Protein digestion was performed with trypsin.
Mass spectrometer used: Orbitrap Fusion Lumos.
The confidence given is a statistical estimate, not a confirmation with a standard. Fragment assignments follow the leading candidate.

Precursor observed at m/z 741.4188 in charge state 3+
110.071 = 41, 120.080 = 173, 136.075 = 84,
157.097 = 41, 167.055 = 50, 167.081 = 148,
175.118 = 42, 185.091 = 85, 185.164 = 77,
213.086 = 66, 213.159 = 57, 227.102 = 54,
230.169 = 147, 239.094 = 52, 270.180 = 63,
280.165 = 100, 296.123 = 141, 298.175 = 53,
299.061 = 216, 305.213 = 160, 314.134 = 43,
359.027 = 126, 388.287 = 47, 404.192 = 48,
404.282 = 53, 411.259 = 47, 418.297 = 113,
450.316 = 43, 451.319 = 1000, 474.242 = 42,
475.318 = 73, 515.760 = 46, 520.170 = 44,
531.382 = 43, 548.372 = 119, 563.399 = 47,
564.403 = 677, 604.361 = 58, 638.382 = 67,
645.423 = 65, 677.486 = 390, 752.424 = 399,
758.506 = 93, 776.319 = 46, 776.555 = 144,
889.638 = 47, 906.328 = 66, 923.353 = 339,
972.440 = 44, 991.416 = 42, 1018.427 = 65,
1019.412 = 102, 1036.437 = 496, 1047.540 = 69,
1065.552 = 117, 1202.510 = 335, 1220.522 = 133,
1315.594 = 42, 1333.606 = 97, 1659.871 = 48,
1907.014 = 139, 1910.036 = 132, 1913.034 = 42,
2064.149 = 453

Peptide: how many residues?
17 residues in total.

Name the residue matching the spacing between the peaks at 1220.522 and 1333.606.
Peak-to-peak difference 113.084; matches leucine or isoleucine (L/I), residue mass 113.084.

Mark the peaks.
[(451.319, "y1"), (564.403, "y2"), (677.486, "y3"), (776.555, "y4"), (889.638, "y5"), (404.192, "b4"), (776.319, "b7"), (923.353, "b8"), (1036.437, "b9"), (1220.522, "b11"), (1333.606, "b12"), (906.328, "b8-NH3"), (972.440, "b9-CH4SO"), (1018.427, "b9-H2O"), (1019.412, "b9-NH3"), (1202.510, "b11-H2O"), (1315.594, "b12-H2O"), (157.097, "PS-CO internal"), (167.081, "PS-H2O internal"), (185.091, "PS internal"), (185.164, "LV-CO internal"), (213.159, "LV internal"), (280.165, "LPS-H2O internal"), (298.175, "LPS internal"), (411.259, "LPSI internal"), (520.170, "NEEM(ox) internal"), (120.080, "Imm-F"), (305.213, "cleaved tag")]

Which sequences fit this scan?
FGAQNEEM(ox)LPSILVLLK(tmtpro) [near certain, 99%]

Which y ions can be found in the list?
y1, y2, y3, y4 and y5.

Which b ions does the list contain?
b4, b7, b8, b9, b11 and b12.

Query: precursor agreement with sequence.
The m/z calculates to 741.4190, so the error is -0.3 ppm.

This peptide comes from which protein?
Coatomer subunit gamma-1 (Copg1, Q9QZE5), residues 498 to 514.